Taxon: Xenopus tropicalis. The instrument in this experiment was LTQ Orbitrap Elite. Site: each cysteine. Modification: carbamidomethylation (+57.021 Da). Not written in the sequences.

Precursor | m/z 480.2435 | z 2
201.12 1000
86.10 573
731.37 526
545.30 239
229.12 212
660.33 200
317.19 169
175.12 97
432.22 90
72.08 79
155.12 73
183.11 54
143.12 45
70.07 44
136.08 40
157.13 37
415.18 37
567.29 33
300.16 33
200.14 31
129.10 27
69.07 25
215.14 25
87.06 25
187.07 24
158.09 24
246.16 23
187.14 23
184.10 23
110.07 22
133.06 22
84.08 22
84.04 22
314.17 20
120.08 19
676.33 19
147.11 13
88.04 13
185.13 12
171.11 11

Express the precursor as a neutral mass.
M = (m/z − 1.00728) × 2 = 958.472 Da.

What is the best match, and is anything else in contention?
N[+0.9840]IADLDAAR [confident]

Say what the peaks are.
a2 (201.12), Imm-L/I (86.10), y7 (731.37), y5 (545.30), b2 (229.12), y6 (660.33), y3 (317.19), y1 (175.12), y4 (432.22), internal IA-CO (157.13), b4 (415.18), b3 (300.16), internal AD (187.07), y1-NH3 (158.09), y2 (246.16), a1 (88.04), internal IA (185.13)

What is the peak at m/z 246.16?
The m/z 246.16 peak is y2, meaning the last 2 residues (AR), charge 1+.

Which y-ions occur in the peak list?
y1, y2, y3, y4, y5, y6 and y7.